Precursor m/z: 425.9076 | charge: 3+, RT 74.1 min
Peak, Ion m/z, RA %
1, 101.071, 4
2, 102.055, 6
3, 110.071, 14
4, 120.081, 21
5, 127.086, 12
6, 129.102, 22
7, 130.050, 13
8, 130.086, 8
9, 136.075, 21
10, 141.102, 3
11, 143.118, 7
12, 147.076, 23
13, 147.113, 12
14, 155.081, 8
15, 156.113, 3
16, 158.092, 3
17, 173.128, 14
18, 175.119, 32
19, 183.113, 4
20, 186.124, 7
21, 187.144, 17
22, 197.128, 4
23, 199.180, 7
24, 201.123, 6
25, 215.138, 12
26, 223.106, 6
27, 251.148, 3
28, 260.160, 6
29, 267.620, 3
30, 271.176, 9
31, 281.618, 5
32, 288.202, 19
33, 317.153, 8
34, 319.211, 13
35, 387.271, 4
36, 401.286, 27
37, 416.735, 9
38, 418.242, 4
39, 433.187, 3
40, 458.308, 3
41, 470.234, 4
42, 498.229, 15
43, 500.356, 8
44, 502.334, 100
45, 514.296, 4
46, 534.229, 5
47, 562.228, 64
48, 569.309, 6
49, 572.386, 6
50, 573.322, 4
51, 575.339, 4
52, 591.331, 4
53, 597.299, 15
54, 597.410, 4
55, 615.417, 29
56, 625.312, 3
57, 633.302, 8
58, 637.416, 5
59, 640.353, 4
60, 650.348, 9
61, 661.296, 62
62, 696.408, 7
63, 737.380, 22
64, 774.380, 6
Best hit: M(ox)REEVITLIR
P(correct): 99%
Other candidates: none
Modified residues: oxidation on M1
Formula: C54H98N16O17S
Theoretical neutral mass: 1274.7017 Da
Explained intensity: 56%
Bonds covered: 7 of 9
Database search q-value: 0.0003
Source protein: Ras GTPase-activating-like protein IQGAP1 (Iqgap1, Q9JKF1)
Species: Mus musculus
Order taken from the database: M1-E3
Assigned peaks: 175.119 = y1 +R, 288.202 = y2 +I, 401.286 = y3 +L, 502.334 = y4 +T, 615.417 = y5 +I, 433.187 = b3 +M(ox)RE, 562.228 = b4 +E, 281.618 = b4^2+, 661.296 = b5 +V, 774.380 = b6 +I, 158.092 = y1-NH3, 271.176 = y2-NH3, 597.410 = y5-H2O, 498.229 = b4-CH4SO, 597.299 = b5-CH4SO, 534.229 = a4, 633.302 = a5, 187.144 = internal-IT-CO, 197.128 = internal-IT-H2O, 215.138 = internal-IT, 102.055 = imm(E)

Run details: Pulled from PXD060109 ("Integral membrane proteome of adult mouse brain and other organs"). The sample was prepared from Mus musculus. Conditions of this sample: genotype: wild type; material: lung; extract: integral membrane fraction (carbonate-extracted); time: adult. The digest was prepared with trypsin.